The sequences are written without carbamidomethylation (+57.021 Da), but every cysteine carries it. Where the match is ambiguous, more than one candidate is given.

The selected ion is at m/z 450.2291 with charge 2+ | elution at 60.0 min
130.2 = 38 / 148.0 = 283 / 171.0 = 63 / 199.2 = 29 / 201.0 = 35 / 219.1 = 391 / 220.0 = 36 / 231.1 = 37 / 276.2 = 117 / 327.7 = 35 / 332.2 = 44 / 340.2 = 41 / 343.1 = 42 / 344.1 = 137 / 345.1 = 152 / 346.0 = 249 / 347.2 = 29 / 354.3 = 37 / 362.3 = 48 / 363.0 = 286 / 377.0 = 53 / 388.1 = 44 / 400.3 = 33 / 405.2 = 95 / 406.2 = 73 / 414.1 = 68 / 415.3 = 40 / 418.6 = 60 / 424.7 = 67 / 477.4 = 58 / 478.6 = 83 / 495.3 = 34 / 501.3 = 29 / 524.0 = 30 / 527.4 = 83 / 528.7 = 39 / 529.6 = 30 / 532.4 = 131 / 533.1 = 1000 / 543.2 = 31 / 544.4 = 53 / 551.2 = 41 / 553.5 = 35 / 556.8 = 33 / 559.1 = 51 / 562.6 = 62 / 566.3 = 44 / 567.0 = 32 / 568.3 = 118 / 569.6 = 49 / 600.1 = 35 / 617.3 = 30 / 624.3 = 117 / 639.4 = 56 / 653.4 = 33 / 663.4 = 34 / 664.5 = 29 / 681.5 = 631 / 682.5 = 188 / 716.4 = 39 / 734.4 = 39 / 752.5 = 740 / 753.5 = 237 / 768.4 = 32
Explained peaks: 130.2 y1-H2O, 148.0 y1, 219.1 y2, 276.2 b2, 332.2 y3, 388.1 b3-NH3, 405.2 b3, 495.3 y4, 551.2 b4-NH3, 568.3 b4, 624.3 y5, 653.4 a5, 663.4 b5-H2O, 681.5 b5, 682.5 b5 isotope, 752.5 y6, 753.5 y6 isotope
Potential peptides:
1. FKEYIAE | 0.98
Formula: C43H62N8O13 | Precursor mass error: +0.0 ppm | Explained intensity: 46% | Cleavages seen: 6 of 6 | Observed mass: 898.444 Da

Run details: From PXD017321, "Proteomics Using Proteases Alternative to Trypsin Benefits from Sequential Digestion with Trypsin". The sample was sourced from Schizosaccharomyces pombe OY26. Fragmentation: CID; instrument: LTQ Orbitrap Elite. MS2 resolution: low (0.5 m/z tolerance).